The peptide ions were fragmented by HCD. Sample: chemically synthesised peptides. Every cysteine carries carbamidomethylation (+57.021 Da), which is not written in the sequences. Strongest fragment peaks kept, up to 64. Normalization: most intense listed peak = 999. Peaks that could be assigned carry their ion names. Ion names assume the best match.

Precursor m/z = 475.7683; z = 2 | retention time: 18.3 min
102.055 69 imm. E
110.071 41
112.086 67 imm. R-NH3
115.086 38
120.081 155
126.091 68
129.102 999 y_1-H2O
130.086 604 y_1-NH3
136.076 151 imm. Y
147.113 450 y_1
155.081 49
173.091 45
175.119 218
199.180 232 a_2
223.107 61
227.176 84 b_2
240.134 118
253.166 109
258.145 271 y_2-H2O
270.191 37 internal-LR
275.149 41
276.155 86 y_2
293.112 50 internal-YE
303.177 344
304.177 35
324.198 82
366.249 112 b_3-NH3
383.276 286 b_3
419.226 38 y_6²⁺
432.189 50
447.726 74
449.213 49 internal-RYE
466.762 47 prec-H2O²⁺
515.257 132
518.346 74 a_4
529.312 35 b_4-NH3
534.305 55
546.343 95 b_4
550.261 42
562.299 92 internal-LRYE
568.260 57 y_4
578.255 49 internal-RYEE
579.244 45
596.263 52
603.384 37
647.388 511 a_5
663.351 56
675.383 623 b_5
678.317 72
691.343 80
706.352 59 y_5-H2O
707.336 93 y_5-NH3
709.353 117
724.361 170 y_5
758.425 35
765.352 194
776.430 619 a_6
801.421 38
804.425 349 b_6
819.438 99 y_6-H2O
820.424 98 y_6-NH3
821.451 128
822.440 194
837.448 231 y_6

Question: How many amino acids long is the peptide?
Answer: The peptide is 7 residues long.

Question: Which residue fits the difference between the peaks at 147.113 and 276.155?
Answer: gap=129.042; residue=glutamate (E); residue mass=129.043

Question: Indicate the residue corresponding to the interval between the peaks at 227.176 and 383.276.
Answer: It works out to 156.100, which fits arginine (R) (residue mass 156.101).

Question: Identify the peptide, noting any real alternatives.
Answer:
- LLRYEEK [0.99]

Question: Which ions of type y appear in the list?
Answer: y1, y2, y4, y5 and y6.

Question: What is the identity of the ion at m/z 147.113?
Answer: For m/z 147.113, the assignment is y_1: the last residue (K), charge 1+.

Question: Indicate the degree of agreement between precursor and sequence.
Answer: With a calculated m/z of 475.7689, the error comes to -1.3 ppm.

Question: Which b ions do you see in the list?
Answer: b2, b3, b4, b5 and b6.